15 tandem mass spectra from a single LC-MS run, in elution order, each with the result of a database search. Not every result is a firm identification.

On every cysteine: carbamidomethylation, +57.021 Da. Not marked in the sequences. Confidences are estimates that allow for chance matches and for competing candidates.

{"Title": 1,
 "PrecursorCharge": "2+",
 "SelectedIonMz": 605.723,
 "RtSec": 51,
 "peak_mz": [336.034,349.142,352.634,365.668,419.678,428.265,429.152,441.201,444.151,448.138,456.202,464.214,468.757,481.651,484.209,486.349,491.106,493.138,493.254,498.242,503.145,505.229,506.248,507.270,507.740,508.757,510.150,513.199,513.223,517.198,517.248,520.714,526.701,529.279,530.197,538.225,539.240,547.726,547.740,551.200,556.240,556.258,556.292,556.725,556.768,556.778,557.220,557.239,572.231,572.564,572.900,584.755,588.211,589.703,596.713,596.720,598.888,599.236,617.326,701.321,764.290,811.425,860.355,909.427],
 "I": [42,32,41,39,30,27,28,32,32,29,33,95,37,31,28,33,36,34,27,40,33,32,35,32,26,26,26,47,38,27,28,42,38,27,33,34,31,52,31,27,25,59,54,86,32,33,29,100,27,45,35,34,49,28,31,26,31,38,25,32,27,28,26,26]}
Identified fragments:
* 556.725 = precursor-98^2
* 599.236 = y_5
* 484.209 = y_4
* 596.720 = precursor-18^2
Sequences that fit:
#1 KS[Phospho]DGGSDS[Phospho]GIK - 20%
#2 KS[Phospho]DGGS[Phospho]DSGIK - 10%
Too few site-determining ions to place the modification firmly.

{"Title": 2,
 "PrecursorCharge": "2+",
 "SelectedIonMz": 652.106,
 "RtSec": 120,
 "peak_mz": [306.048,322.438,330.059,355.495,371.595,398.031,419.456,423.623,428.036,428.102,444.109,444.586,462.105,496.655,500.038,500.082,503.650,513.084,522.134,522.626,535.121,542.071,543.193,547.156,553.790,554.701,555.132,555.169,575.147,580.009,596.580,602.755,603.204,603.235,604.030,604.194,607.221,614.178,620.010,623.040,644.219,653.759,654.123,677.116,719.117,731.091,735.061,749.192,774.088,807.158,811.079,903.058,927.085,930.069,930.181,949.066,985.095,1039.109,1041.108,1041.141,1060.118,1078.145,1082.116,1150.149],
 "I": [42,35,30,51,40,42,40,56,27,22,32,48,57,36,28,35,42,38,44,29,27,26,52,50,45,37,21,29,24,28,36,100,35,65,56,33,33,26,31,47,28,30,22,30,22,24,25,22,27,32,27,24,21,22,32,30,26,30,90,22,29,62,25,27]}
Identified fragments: none made
Sequences that fit: no reliable match

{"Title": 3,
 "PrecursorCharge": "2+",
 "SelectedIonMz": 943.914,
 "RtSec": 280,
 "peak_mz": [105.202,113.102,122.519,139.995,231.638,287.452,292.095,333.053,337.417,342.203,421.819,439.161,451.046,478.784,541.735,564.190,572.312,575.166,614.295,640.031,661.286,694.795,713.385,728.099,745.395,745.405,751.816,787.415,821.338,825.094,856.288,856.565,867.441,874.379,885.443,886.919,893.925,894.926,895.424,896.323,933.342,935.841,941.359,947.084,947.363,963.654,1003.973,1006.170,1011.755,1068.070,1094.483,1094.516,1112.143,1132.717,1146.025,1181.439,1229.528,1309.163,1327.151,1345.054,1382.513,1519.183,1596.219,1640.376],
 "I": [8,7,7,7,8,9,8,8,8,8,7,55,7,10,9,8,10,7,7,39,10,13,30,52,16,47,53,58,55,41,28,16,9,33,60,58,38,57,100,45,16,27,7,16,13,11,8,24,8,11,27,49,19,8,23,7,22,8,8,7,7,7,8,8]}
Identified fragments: none made
Sequences that fit: none found

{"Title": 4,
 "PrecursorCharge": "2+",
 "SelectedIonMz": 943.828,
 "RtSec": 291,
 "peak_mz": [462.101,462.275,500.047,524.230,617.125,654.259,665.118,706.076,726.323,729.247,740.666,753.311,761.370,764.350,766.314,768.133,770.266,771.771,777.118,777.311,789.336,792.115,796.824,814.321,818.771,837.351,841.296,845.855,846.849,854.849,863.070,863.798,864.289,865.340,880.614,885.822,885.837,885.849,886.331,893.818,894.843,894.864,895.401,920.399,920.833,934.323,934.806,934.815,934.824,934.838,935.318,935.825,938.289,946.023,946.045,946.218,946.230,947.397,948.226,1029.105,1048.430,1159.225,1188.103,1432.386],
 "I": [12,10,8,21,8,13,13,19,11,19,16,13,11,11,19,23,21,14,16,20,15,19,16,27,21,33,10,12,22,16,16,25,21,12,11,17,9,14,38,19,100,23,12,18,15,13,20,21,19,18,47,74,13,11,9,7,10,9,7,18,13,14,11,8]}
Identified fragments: none made
Sequences that fit: unknown

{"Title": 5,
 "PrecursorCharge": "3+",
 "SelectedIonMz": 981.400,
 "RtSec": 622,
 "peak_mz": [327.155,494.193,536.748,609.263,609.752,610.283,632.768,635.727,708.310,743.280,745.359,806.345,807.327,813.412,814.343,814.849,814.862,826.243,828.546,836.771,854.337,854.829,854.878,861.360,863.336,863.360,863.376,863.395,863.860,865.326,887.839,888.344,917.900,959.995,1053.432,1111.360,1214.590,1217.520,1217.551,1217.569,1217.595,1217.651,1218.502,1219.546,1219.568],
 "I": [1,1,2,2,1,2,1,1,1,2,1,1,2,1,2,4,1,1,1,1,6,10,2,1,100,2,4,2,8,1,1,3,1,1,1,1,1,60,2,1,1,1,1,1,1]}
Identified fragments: none made
Sequences that fit: unknown

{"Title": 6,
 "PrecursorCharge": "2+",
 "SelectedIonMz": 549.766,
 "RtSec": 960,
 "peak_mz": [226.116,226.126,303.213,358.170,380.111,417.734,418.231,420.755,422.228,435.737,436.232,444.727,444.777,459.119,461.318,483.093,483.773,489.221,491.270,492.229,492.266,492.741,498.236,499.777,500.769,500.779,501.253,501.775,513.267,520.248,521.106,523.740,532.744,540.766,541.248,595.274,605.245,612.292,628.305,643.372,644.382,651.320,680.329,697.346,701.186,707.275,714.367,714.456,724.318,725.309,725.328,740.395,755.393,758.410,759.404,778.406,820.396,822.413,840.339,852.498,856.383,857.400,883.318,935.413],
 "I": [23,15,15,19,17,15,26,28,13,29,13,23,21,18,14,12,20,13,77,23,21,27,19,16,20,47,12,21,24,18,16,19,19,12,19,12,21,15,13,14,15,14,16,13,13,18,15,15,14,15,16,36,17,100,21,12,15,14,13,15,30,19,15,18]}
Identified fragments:
* 758.410 = y_7-98
* 500.779 = precursor-98^2
* 856.383 = y_7
* 492.741 = y_8^2
* 226.116 = b_2-17
* 358.170 = b_3
* 541.248 = precursor-17^2
* 643.372 = y_6-98
* 724.318 = y_6-17
* 540.766 = precursor-18^2
Sequences that fit:
#1 NKDSNS[Phospho]IIK - 25%
#2 NKDS[Phospho]NSIIK - 25%
Too few site-determining ions to place the modification firmly.

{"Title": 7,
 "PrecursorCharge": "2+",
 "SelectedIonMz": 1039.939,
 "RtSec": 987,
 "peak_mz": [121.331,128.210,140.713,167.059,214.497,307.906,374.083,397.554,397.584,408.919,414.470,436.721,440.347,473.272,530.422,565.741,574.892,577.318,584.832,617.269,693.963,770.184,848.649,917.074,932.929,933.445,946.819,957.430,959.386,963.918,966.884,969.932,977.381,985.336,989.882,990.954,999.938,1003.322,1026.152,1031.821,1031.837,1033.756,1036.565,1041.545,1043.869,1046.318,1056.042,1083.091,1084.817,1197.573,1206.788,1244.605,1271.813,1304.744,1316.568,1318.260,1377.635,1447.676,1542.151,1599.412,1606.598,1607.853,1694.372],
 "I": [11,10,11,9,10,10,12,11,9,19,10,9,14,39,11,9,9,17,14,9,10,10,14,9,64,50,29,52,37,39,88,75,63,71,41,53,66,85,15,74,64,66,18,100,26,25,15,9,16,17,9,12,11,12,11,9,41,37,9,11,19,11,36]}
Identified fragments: none made
Sequences that fit: not identified

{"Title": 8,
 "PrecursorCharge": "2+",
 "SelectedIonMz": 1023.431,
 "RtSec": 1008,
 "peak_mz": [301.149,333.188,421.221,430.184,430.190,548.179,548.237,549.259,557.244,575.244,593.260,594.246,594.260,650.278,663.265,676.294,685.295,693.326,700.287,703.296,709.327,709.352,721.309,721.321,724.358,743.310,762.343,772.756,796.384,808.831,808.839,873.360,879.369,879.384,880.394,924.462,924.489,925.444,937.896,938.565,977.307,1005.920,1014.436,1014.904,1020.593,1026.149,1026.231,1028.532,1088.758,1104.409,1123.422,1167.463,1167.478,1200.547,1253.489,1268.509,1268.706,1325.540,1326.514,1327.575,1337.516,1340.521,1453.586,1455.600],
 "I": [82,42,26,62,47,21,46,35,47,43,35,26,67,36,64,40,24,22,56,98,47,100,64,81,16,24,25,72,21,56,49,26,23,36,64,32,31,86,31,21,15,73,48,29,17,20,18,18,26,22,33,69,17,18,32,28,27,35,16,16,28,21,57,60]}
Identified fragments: none made
Sequences that fit: unknown

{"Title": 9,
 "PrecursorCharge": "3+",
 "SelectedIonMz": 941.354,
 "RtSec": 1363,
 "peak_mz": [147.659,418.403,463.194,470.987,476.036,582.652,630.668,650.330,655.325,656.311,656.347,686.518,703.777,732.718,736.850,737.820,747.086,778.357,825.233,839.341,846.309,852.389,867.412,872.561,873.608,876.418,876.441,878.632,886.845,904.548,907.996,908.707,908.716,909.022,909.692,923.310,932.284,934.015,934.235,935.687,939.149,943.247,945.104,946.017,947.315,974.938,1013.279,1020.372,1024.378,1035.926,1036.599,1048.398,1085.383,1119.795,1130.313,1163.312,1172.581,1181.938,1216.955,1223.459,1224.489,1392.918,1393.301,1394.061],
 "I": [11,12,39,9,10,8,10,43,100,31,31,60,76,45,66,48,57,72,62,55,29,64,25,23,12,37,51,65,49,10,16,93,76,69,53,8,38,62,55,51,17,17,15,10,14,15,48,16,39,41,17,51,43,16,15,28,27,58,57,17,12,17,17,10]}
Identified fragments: none made
Sequences that fit: no confident match

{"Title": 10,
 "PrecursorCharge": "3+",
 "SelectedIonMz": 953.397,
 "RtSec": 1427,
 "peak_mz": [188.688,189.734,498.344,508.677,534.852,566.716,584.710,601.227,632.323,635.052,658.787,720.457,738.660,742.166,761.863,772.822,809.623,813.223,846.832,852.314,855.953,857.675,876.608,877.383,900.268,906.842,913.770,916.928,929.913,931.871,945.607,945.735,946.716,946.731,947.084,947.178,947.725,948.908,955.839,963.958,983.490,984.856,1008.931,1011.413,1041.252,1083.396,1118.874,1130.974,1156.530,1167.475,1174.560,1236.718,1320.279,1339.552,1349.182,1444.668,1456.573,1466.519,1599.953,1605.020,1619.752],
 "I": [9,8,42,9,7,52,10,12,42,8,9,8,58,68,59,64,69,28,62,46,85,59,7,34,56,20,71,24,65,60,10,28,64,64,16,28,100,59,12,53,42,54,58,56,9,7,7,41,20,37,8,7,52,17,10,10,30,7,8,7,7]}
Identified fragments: none made
Sequences that fit: unknown

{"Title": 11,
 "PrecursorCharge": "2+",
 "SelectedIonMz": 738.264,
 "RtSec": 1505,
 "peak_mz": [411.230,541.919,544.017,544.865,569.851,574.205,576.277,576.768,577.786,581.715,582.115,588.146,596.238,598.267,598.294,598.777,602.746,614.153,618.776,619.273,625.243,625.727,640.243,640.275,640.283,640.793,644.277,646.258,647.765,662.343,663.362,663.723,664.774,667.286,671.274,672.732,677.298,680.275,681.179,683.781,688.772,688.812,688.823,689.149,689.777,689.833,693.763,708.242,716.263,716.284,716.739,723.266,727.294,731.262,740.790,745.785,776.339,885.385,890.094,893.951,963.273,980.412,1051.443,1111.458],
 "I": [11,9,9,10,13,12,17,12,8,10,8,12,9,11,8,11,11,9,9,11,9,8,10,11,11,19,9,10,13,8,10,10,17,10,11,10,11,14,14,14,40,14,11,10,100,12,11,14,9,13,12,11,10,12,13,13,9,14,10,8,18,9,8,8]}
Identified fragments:
* 672.732 = y_12-17^2
Sequences that fit:
#1 NMQDGAS[Phospho]DGEM[Oxidation]PK - 50%
#2 NM[Oxidation]QDGAS[Phospho]DGEMPK - 10%
Too few site-determining ions to place the modification firmly.

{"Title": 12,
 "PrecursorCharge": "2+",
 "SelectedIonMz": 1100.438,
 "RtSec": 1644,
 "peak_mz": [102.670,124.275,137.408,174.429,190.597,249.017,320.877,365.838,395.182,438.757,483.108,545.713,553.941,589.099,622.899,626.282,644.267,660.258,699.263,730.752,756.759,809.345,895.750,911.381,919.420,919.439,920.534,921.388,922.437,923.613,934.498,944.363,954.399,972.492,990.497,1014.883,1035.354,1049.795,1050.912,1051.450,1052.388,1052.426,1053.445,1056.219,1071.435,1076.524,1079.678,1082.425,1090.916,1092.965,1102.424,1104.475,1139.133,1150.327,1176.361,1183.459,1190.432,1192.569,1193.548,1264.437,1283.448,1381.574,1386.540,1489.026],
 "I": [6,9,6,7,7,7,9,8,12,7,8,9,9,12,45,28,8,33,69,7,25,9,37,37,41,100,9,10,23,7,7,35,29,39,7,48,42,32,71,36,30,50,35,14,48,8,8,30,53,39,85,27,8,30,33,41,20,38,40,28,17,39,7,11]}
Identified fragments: none made
Sequences that fit: no reliable match

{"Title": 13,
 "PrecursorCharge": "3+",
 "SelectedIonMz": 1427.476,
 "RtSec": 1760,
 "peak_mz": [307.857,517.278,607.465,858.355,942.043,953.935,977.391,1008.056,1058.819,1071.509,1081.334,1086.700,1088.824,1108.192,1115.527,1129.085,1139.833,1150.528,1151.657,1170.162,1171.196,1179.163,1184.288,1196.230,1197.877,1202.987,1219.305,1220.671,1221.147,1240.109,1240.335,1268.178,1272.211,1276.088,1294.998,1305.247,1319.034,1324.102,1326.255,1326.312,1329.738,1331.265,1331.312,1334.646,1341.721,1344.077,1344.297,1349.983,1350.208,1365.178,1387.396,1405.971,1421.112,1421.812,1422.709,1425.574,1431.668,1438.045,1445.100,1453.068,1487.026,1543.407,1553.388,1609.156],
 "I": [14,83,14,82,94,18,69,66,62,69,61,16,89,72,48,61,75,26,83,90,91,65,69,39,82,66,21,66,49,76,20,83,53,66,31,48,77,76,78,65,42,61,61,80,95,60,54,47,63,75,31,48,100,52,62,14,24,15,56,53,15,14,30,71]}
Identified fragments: none made
Sequences that fit: unassigned

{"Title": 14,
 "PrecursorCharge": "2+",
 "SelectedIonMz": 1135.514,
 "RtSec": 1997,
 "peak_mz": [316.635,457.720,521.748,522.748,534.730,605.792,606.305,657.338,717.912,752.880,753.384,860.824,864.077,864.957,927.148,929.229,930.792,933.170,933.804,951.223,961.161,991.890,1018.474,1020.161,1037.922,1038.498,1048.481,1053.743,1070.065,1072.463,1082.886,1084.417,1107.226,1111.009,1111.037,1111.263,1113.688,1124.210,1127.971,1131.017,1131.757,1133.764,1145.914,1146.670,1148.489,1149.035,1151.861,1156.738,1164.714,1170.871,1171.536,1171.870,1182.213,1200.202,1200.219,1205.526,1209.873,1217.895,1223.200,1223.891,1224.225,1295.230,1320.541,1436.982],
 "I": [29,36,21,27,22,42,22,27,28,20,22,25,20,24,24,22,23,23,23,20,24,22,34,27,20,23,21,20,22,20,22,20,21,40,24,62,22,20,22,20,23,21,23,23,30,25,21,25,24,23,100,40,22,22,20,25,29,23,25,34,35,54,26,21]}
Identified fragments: none made
Sequences that fit: none found

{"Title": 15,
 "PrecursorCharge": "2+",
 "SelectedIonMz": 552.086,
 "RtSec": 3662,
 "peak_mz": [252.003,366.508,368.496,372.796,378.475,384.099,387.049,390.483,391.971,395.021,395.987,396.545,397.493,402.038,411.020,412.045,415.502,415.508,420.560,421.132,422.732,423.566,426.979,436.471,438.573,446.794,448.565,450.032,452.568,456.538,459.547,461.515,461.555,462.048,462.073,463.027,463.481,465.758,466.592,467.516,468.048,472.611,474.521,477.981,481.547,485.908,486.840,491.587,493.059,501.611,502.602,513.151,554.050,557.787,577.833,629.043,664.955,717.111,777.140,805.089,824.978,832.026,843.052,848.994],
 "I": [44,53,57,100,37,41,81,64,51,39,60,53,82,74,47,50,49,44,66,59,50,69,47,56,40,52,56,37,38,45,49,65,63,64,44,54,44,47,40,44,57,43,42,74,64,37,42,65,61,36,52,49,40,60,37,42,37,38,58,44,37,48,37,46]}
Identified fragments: none made
Sequences that fit: not identified

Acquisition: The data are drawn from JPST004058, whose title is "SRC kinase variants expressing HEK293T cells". Material from Homo sapiens was analysed. Sample conditions: strain: HEK293T; material: cell lysate; extract: TiO2 phosphopeptide enrichment. The enzyme used for digestion was trypsin.